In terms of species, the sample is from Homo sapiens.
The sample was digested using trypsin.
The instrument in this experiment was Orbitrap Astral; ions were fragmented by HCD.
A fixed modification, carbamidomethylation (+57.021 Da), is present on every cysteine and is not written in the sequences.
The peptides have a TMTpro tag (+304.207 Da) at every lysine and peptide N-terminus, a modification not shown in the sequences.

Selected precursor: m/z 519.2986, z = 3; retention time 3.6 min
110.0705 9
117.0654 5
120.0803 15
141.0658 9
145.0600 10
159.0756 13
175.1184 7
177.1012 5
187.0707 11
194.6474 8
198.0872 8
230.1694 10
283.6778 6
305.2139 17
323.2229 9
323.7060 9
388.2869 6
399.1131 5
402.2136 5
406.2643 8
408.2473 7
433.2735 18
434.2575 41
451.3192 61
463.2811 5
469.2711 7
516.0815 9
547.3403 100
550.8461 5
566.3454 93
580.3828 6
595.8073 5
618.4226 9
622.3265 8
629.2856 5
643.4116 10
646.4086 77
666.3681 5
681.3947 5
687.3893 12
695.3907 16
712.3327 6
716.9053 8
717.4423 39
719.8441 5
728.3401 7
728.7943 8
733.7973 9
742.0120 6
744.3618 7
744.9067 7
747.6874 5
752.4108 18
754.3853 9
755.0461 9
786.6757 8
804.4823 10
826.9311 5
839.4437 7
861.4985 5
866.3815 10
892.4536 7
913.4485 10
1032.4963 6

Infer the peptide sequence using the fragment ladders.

Precursor: m/z 519.2986; charge: 3+; neutral mass: 1554.874 Da.

y series, C-terminal end first, starting from the mass of water plus a proton (19.018):
y1 451.3192: +432.3014 = K(+304.21)
y2 566.3454: +115.0262 = maybe D
y3 695.3907: +129.0453 = E
y4 752.4108: +57.0201 = G
y5 839.4437: +87.0329 = S
MH+ exceeds the last y ion by 716.44, corresponding to an unread stretch

The b series is read from the N-terminus and starts from a proton (1.007):
b1 434.2575: +433.2502 = E with the terminal +304.21
b2 547.3403: +113.0828 = L/I
b3 646.4086: +99.0683 = V
b4 717.4423: +71.0337 = A
b5 804.4823: +87.0400 = S
b6 861.4985: +57.0162 = G
Last b -> MH+ - H2O (whole peptide): 676.37 = an unread stretch

Sequence with mass gaps: ELVASGE(115.0262 Da)K. L stands for leucine or isoleucine, which have the same mass.

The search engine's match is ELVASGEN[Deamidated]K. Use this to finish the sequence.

Gap 115.0262 -> N[Deamidated] (115.027)
Calculated mass 1554.875 Da; observed 1554.874 Da.

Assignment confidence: 0.99
Matched peaks: 117.0654 = internal SG-CO | 141.0658 = internal AS-H2O | 145.0600 = internal SG | 159.0756 = internal AS | 187.0707 = internal GE | 283.6778 = y2++ | 305.2139 = cleaved tag | 406.2643 = a1 | 434.2575 = b1 | 451.3192 = y1 | 547.3403 = b2 | 566.3454 = y2 | 646.4086 = b3 | 695.3907 = y3 | 717.4423 = b4 | 752.4108 = y4 | 804.4823 = b5 | 839.4437 = y5 | 861.4985 = b6